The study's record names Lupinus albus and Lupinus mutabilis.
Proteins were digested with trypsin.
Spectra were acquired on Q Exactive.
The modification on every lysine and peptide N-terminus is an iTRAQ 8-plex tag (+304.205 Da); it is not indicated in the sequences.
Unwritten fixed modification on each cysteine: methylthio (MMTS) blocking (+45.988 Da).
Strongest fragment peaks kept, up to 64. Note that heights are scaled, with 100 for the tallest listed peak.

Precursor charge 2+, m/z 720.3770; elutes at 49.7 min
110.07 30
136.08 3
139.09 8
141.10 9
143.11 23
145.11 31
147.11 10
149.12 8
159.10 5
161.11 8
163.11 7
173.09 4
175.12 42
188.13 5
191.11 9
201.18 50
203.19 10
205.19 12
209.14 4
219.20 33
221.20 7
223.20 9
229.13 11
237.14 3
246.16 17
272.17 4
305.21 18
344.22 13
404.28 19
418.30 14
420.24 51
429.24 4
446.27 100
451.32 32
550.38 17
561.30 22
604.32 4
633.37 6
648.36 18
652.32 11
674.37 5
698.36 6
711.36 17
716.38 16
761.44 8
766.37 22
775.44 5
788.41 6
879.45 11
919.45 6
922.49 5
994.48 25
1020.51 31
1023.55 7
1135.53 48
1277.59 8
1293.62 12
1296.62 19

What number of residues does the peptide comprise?
10 residues.

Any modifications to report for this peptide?
Modified: yes (deamidation on N6).

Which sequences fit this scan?
DTMNIN(deam)SLAR (confident)

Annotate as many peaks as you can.
175.12 = y1 | 229.13 = y2-NH3 | 246.16 = y2 | 305.21 = tag ion | 420.24 = b1 | 429.24 = y4-NH3 | 446.27 = y4 | 561.30 = y5 | 652.32 = b3 | 674.37 = y6 | 711.36 = parent-H2O^2+ | 766.37 = b4 | 879.45 = b5 | 994.48 = b6 | 1020.51 = y9

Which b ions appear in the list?
b1, b3, b4, b5 and b6.